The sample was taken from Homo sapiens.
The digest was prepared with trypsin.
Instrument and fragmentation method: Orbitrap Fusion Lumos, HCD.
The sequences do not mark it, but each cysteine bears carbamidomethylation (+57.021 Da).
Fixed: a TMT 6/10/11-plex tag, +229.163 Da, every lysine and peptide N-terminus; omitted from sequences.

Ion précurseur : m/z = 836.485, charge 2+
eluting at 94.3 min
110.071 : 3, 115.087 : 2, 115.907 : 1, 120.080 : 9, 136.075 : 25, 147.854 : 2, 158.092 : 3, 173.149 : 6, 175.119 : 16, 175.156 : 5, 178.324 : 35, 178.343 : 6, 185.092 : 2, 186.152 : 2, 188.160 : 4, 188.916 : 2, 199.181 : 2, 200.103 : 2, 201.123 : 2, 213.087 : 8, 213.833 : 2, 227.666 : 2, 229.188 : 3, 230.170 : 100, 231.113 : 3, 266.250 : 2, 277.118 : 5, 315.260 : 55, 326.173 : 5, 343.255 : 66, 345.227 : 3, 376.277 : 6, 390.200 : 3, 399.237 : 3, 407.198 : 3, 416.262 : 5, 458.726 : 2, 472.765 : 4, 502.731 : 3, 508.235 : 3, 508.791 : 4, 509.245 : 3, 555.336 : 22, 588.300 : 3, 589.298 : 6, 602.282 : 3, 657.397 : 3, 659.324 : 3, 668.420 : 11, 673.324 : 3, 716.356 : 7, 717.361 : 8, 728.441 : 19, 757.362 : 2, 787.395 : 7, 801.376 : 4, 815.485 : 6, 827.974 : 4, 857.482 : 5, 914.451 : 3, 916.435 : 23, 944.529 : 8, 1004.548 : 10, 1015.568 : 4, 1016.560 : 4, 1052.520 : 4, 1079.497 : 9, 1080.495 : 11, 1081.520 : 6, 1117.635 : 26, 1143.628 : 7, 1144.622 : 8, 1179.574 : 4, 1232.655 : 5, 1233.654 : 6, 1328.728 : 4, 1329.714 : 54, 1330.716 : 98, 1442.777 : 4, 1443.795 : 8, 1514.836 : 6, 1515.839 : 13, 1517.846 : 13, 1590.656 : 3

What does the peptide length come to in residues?
13 residues.

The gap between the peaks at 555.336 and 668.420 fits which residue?
The observed gap, 113.084, agrees with the residue mass of leucine or isoleucine (L/I), 113.084.

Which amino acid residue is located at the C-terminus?
Arginine, written R.

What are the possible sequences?
LPDIFEAQIAGLR
Match probability: 0.99

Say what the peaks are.
m/z 120.08: imm F
m/z 158.09: y1-NH3
m/z 175.12: y1
m/z 230.17: cleaved tag
m/z 315.26: a1
m/z 326.17: int. PDI
m/z 343.26: b1
m/z 345.23: y3
m/z 390.20: int. IFE
m/z 399.24: y4-NH3
m/z 416.26: y4
m/z 555.34: b3
m/z 602.28: int. PDIFE
m/z 657.40: y6
m/z 668.42: b4
m/z 673.32: int. PDIFEA
m/z 728.44: y7
m/z 815.49: b5
m/z 827.97: prec-NH3++
m/z 857.48: y8
m/z 944.53: b6
m/z 1004.55: y9
m/z 1015.57: b7
m/z 1117.64: y10
m/z 1143.63: b8
m/z 1144.62: b8 isotope
m/z 1232.66: y11
m/z 1233.65: y11 isotope
m/z 1329.71: y12

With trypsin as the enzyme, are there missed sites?
It has none.

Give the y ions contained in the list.
y1, y3, y4, y6, y7, y8, y9, y10, y11 and y12.

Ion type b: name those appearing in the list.
b1, b3, b4, b5, b6, b7 and b8.